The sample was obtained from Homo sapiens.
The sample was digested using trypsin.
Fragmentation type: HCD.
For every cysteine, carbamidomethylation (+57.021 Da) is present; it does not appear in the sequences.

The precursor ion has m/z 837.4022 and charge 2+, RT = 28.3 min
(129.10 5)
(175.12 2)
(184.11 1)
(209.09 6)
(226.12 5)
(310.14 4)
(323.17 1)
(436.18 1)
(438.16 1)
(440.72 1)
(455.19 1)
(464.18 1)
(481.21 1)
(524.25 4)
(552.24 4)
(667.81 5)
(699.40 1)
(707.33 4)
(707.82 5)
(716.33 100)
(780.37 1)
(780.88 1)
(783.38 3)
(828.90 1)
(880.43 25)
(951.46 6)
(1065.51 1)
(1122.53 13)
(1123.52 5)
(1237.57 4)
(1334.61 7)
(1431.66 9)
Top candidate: NKPPDGNAPPNSFYR [secure]
Modified residues: none
Elemental formula: C74H108N22O23
Calculated monoisotopic mass: 1672.7958 Da
Share of listed intensity explained: 85%
Bonds covered: 8 of 14
Measured neutral mass: 1672.790 Da
Residues the ladder does not order: N1-K2, P4-D5, P10-Y14
Ion assignments:
- y1, 175.12
- b2-17, 226.12
- PPD internal, 310.14
- b3-17, 323.17
- y7(2+), 440.72
- PDGNA internal, 455.19
- PPDGNA internal, 552.24
- y12(2+), 667.81
- y13-18(2+), 707.33
- y13-17(2+), 707.82
- y13(2+), 716.33
- y6, 783.38
- y7, 880.43
- y8, 951.46
- y9, 1065.51
- y10, 1122.53
- y12, 1334.61
- y13, 1431.66